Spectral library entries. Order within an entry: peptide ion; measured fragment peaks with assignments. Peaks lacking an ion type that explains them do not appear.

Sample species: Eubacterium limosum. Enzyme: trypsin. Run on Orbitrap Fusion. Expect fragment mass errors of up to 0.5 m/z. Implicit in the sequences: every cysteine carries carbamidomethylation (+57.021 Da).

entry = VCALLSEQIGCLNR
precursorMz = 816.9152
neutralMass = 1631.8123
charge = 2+
Peak m/z,Abundance,Ion
289.3,15,y2
444.2,15,b4
557.3,23,b5
562.3,59,y4
619.3,100,y5
620.3,18,y5 M+1
732.4,29,y6
807.7,41,precursor-H2O++
901.3,32,b8
989.4,27,y8
1014.6,47,b9
1015.5,21,b9 M+1
1071.5,28,b10
1076.4,65,y9
1077.5,28,y9 M+1
1189.5,25,y10
1231.4,19,b11
1344.6,20,b12
1458.8,19,b13
Assignment confidence: confident

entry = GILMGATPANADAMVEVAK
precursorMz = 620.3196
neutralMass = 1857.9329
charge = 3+
Peak m/z,Abundance,Ion
284.1,9,b3
317.2,3,y3
415.3,7,b4
446.3,6,y4
499.5,8,b11++
524.3,6,y10++
543.3,42,b6
544.2,12,b6 M+1
545.3,18,y5
592.3,12,b13++
608.5,31,y12++
644.3,9,b7
645.3,3,b7 M+1
649.9,15,y13-H2O++
658.9,100,y13++
676.4,14,y6
677.4,3,y6 M+1
694.4,4,y14++
723.0,34,y15++
747.4,4,y7
772.0,5,b16++
788.5,20,y16++
845.1,9,y17++
862.4,9,y8
Assignment confidence: confident

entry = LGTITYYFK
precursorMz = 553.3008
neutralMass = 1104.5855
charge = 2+
Peak m/z,Abundance,Ion
367.2,2,b4-H2O
385.2,1,b4
457.2,1,y3
459.5,15,y7-H2O++
544.5,100,precursor-H2O++
620.3,3,y4
721.3,7,y5
722.3,3,y5 M+1
794.4,1,b7-H2O
834.4,3,y6
935.4,3,y7
936.4,1,y7 M+1
Assignment confidence: confident

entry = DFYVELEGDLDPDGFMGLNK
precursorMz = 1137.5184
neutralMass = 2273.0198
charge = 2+
Peak m/z,Abundance,Ion
431.3,10,y4
562.2,9,y5
654.3,6,b5
766.3,7,y7
767.3,18,b6
896.4,26,b7
897.4,9,b7 M+1
961.5,7,y9-NH3
978.4,100,y9
979.4,39,y9 M+1
1068.4,20,b9
1069.3,10,b9 M+1
1093.4,66,y10
1094.4,31,y10 M+1
1128.6,8,precursor-H2O++
1163.5,8,b10-H2O
1181.4,46,b10
1182.5,28,b10 M+1
1206.5,11,y11
1207.6,10,y11 M+1
1296.5,49,b11
1297.5,31,b11 M+1
1321.6,12,y12
1322.6,7,y12 M+1
1378.5,40,y13
1379.5,26,y13 M+1
1507.6,13,y14
1508.6,19,b13
1620.7,9,y15
1712.7,9,b15
1713.6,8,b15 M+1
1749.7,8,y16
1843.6,14,b16
1844.7,20,b16 M+1
Assignment confidence: confident

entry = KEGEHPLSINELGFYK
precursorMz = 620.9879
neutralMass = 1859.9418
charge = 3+
Peak m/z,Abundance,Ion
310.3,12,y2
396.4,38,b7++
439.7,14,b8++
487.5,23,b9-H2O++
514.3,26,y4
563.3,14,b5-H2O
564.3,18,b5-NH3
581.3,88,b5
582.4,30,b5 M+1
609.4,76,y5-H2O
627.4,21,y5
641.1,100,y11++
674.4,12,b12++
756.5,16,y6
776.7,18,b14++
802.7,25,y14++
858.2,56,b15++
866.9,66,y15++
870.4,41,y7
983.5,14,y8
1070.6,57,y9
1071.6,39,y9 M+1
Assignment confidence: confident